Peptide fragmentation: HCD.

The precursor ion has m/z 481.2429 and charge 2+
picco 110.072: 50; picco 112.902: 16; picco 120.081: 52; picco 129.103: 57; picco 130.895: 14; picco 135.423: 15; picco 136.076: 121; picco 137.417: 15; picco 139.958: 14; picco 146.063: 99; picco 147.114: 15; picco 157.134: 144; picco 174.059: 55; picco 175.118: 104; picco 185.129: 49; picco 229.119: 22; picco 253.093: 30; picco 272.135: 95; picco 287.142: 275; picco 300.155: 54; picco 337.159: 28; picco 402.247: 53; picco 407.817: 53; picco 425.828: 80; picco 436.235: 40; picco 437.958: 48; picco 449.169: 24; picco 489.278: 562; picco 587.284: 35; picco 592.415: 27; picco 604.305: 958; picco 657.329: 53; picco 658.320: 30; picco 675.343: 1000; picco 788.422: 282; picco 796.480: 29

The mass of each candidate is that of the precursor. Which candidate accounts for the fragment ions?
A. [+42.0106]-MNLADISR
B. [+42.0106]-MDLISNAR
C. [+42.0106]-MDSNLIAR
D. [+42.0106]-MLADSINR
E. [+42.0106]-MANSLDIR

D
The number of matched b and y ions is 3 for A, 3 for B, 3 for C, 8 for D and 3 for E.

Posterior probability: 99%
Matched peaks:
- a1, 146.063
- internal LA-CO, 157.134
- b1, 174.059
- y1, 175.118
- internal LA, 185.129
- y2-NH3, 272.135
- b2, 287.142
- internal LAD, 300.155
- y3, 402.247
- y4, 489.278
- y5-NH3, 587.284
- y5, 604.305
- y6-H2O, 657.329
- y6-NH3, 658.320
- y6, 675.343
- y7, 788.422